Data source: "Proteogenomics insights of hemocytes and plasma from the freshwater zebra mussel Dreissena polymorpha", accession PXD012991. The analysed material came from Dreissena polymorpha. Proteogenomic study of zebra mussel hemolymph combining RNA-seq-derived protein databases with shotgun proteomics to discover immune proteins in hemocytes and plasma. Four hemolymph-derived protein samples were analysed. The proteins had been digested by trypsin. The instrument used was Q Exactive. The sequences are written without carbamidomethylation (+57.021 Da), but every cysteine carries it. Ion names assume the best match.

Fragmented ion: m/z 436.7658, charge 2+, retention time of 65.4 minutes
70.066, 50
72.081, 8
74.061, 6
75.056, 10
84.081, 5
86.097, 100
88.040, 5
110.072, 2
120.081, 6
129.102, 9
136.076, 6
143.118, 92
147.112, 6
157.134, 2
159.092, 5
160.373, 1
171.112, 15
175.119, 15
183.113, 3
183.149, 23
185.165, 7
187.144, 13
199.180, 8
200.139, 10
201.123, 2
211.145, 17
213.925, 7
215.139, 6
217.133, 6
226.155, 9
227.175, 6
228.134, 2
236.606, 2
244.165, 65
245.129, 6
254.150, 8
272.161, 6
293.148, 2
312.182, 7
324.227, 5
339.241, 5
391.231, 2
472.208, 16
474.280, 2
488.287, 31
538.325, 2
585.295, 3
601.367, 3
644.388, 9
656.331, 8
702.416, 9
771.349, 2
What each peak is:
* 147.112 = y1 +K
* 244.165 = y2 +P
* 391.231 = y3 +F
* 488.287 = y4 +P
* 601.367 = y5 +L
* 702.416 = y6 +T
* 171.112 = b2 +GI
* 272.161 = b3 +T
* 129.102 = y1-H2O
* 226.155 = y2-H2O
* 254.150 = b3-H2O
* 143.118 = a2
* 187.144 = internal-IT-CO
* 215.139 = internal-IT
* 217.133 = internal-PF-CO
* 245.129 = internal-PF
* 70.066 = P immonium
* 74.061 = T immonium
* 84.081 = K-NH3 immonium
* 86.097 = L/I immonium
* 120.081 = F immonium
Proposed peptide: GITLPFPK
Chance of being right: 0.99
Runners-up: none found
Mods: none
Formula: C43H69N9O10
Calculated monoisotopic mass: 871.5167 Da
Intensity explained: 69%
Bonds covered: 6 of 7
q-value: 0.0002
Organism: Dreissena polymorpha
Neutral mass: 871.517 Da
Order not shown by the fragments: G1-I2
Likely interfering peptide: LPLLVDAICHR, 3+, precursor 436.25. Ions: y1 175.119, b2 211.145, b3 324.227, y3 472.208, y4 585.295, y5 656.331